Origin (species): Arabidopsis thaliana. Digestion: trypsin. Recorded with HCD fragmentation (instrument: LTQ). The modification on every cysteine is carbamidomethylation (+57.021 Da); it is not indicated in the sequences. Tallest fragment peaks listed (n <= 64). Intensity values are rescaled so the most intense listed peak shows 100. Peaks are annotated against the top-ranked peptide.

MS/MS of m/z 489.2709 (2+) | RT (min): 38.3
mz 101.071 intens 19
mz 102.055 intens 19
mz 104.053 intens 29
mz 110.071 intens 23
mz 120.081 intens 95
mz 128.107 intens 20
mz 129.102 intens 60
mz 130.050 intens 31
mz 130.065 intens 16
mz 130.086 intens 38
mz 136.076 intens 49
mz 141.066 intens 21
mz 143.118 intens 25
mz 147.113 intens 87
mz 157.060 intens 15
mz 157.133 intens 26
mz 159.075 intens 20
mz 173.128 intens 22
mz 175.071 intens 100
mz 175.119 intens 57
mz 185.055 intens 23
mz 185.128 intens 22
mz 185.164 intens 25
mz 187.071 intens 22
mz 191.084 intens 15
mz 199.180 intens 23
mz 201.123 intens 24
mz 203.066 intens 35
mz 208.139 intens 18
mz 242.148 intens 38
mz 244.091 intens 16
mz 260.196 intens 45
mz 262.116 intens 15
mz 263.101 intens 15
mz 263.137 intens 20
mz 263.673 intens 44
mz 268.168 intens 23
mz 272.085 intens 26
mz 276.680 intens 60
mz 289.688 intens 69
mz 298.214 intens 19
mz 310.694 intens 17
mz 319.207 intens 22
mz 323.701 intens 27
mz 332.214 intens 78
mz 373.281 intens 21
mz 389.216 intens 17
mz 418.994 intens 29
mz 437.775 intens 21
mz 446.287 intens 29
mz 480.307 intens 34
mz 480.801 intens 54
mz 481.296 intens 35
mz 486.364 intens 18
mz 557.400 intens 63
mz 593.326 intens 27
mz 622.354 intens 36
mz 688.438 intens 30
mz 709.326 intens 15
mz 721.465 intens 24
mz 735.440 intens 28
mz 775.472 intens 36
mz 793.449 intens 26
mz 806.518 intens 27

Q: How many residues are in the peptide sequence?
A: 9 residues in total.

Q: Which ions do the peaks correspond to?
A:
147.113: y1
260.196: y2
373.281: y3
486.364: y4
557.400: y5
688.438: y6
775.472: y7
203.066: b2
129.102: y1-18
130.086: y1-17
185.055: b2-18
272.085: b3-18
175.071: a2
298.214: internal-ALL
104.053: imm. M

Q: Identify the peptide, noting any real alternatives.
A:
1) DSSMALLLK (99%)

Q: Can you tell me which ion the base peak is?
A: Identity of m/z 175.071: a2 - the first 2 residues (DS), charge 1+, minus CO.

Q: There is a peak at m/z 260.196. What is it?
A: Peak m/z 260.196 -> y2: the last 2 residues (LK), charge 1+.